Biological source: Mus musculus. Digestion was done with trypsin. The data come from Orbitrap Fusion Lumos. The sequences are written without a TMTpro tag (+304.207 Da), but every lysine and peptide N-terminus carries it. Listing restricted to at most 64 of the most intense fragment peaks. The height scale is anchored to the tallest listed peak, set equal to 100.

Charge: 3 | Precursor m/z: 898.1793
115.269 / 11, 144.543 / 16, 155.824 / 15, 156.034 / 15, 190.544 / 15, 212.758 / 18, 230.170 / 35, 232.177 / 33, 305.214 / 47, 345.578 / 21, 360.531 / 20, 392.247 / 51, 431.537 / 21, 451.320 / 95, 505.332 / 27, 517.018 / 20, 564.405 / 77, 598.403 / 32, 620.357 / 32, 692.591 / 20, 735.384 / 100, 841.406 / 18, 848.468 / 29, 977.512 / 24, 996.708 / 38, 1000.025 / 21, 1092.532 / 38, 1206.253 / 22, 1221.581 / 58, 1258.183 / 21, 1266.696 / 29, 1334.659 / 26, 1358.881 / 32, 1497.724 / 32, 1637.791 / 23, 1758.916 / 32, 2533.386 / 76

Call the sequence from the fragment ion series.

Neutral mass 2691.516 Da (precursor m/z 898.1793, 3+).

y series, C-terminal end first, starting from the mass of water plus a proton (19.018):
y1 451.320: +432.302 = K(+304.21)
y2 564.405: +113.085 = L/I
y3 996.708: +432.303 = K(+304.21)
Whole peptide (MH+) minus the last y ion: 1695.82 = a gap that this step does not resolve

b series, read from the N-terminus, starting from a proton (1.007):
b1 392.247: +391.240 = S with the terminal +304.21
b2 505.332: +113.085 = L/I
b3 620.357: +115.025 = D
b4 735.384: +115.027 = D
b5 848.468: +113.084 = L/I
b6 977.512: +129.044 = E
b7 1092.532: +115.020 = D
b8 1221.581: +129.049 = E
b9 1334.659: +113.078 = L/I
b10 1497.724: +163.065 = Y

Across the two ladders, b 1497.724 to the complement of y 996.708: 199.10 = a gap (could be A + Q, in either order)

What the steps support is SLDDLEDELY(199.10 Da)KLK; they leave the rest open. Leu and Ile weigh the same, so both are written L.

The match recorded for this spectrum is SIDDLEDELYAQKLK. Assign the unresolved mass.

The gap of 199.10 is AQ, calculated 199.096.
Its calculated mass is 2691.515 Da, and the precursor gives 2691.516.

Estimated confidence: 99%
Fragment annotation:
  305.214 whole tag
  392.247 b1
  451.320 y1
  505.332 b2
  564.405 y2
  598.403 y5 2+
  620.357 b3
  735.384 b4
  848.468 b5
  977.512 b6
  996.708 y3
  1092.532 b7
  1221.581 b8
  1334.659 b9
  1497.724 b10